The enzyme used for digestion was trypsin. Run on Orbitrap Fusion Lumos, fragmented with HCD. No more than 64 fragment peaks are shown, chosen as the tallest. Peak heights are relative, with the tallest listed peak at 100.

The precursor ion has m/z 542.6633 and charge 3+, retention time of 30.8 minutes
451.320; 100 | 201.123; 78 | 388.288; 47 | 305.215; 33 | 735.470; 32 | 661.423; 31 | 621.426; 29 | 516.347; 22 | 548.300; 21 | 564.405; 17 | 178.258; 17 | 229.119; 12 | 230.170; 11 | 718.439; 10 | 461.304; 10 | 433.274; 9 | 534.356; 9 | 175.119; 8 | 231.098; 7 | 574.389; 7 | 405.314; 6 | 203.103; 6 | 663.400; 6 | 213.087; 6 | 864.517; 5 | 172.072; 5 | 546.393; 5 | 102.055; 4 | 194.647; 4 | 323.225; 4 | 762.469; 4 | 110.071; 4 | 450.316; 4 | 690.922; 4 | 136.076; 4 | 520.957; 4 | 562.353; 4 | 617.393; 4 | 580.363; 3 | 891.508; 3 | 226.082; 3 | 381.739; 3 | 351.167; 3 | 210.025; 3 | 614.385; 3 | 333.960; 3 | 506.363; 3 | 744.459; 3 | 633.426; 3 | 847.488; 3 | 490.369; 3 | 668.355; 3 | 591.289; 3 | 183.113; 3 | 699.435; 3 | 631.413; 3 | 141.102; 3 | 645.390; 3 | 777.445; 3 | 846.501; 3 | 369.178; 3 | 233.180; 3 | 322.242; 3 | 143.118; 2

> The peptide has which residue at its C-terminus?
Lysine, K.

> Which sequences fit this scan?
DIK[TMTpro]TENGLK[TMTpro] (99%)

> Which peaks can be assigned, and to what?
imm(E) = 102.055 | NG internal = 172.072 | a2 = 201.123 | TE-CO internal = 203.103 | TE-H2O internal = 213.087 | b2 = 229.119 | TE internal = 231.098 | tag ion = 305.215 | b4++ = 381.739 | y1 = 451.320 | K[TMTpro]T-CO internal = 506.363 | K[TMTpro]T-H2O internal = 516.347 | K[TMTpro]T internal = 534.356 | y2-H2O = 546.393 | y2 = 564.405 | y3 = 621.426 | a3 = 633.426 | K[TMTpro]TE-H2O internal = 645.390 | b3 = 661.423 | K[TMTpro]TE internal = 663.400 | y7-NH3++ = 690.922 | y7++ = 699.435 | y4-NH3 = 718.439 | y4 = 735.470 | b4-H2O = 744.459 | b4 = 762.469 | K[TMTpro]TEN internal = 777.445 | y5-H2O = 846.501 | y5-NH3 = 847.488 | y5 = 864.517 | b5 = 891.508

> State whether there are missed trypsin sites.
1 altogether: after K3.

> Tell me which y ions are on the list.
y1, y2, y3, y4, y5 and y7.

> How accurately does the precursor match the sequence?
Computed m/z 542.6621, giving +2.2 ppm error.